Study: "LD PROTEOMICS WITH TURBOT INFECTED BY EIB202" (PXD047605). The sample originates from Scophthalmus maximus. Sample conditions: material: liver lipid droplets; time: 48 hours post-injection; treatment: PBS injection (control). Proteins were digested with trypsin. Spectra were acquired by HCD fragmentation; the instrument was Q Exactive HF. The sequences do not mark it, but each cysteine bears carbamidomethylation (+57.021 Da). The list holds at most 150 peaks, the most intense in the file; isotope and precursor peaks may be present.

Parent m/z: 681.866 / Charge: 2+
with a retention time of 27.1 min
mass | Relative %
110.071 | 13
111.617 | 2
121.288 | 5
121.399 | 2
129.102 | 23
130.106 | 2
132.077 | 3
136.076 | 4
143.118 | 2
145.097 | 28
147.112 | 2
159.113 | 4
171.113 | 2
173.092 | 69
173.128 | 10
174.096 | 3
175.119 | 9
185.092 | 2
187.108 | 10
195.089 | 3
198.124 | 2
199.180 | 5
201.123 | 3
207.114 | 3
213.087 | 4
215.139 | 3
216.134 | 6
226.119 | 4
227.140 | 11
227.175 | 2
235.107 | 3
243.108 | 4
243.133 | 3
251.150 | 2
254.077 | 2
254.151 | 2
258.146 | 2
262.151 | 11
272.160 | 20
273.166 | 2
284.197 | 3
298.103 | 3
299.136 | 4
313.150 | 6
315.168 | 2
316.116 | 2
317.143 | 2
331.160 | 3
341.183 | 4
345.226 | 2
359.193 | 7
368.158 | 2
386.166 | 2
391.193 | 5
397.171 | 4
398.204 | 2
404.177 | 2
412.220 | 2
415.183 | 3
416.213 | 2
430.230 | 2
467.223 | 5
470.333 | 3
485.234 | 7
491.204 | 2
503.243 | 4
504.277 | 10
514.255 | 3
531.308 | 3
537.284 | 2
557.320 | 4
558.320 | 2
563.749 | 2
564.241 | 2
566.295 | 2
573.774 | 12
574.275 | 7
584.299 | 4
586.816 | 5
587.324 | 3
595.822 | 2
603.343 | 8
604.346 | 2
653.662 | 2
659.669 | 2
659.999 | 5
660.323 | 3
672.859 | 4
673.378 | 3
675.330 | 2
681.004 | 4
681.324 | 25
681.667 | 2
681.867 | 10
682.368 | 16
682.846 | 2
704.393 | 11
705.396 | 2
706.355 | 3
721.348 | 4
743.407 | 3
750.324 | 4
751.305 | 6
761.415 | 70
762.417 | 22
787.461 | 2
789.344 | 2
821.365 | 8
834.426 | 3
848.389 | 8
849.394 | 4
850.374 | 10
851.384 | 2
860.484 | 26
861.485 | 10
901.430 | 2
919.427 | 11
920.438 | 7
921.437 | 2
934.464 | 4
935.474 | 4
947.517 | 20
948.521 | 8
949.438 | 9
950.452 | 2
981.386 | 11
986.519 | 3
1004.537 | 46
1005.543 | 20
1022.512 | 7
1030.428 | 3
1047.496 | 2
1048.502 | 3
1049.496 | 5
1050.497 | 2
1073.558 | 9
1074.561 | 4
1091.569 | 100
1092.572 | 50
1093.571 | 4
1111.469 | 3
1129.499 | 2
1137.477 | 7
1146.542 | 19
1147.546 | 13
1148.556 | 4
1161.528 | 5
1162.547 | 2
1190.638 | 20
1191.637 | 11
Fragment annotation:
* 175.119 = y1+ +R
* 262.151 = y2+ +S
* 391.193 = y3+ +E
* 504.277 = y4+ +L
* 603.343 = y5+ +V
* 704.393 = y6+ +T
* 761.415 = y7+ +G
* 860.484 = y8+ +V
* 947.517 = y9+ +S
* 1004.537 = y10+ +G
* 1091.569 = y11+ +S
* 1190.638 = y12+ +V
* 595.822 = y12++
* 173.092 = b2+ +TA
* 272.160 = b3+ +V
* 359.193 = b4+ +S
* 416.213 = b5+ +G
* 503.243 = b6+ +S
* 743.407 = y7-H2O+
* 986.519 = y10-H2O+
* 1073.558 = y11-H2O+
* 537.284 = y11-H2O++
* 586.816 = y12-H2O++
* 254.151 = b3-H2O+
* 341.183 = b4-H2O+
* 398.204 = b5-H2O+
* 485.234 = b6-H2O+
* 584.299 = b7-H2O+
* 145.097 = a2+
* 672.859 = prec-H2O++
* 681.867 = prec++
* 143.118 = int(AV-CO)
* 159.113 = int(VS-CO)
* 171.113 = int(AV)
* 173.128 = int(TV-CO)
* 187.108 = int(VS)
* 201.123 = int(TV)
* 215.139 = int(LE-CO)
* 243.133 = int(LE)
* 258.146 = int(AVS)
* 315.168 = int(AVSG)
* 331.160 = int(VSGS)
* 174.096 = b2+ M+1
* 273.166 = b3+ M+1
* 604.346 = y5+ M+1
* 682.368 = prec++ M+1
* 705.396 = y6+ M+1
* 762.417 = y7+ M+1
* 861.485 = y8+ M+1
* 948.521 = y9+ M+1
* 1005.543 = y10+ M+1
* 1074.561 = y11-H2O+ M+1
* 1092.572 = y11+ M+1
* 1093.571 = y11+ M+2
* 1191.637 = y12+ M+1
First choice: TAVSGSVGTVLESR (prob. 0.99)
PTMs: none; Calculated mass: 1361.7151 Da; Matched intensity: 63%; Backbone bonds with an ion: 12 of 13; Neutral mass: 1361.717 Da; Stretches of unproven order: T1-A2
Further peaks fit a co-eluting peptide: LLGVCASVDNCR, charge 2, m/z 682.32; its peaks: b2+ 227.175, b3+ 284.197, y6+ 750.324, y8+ 981.386, y10+ 1137.477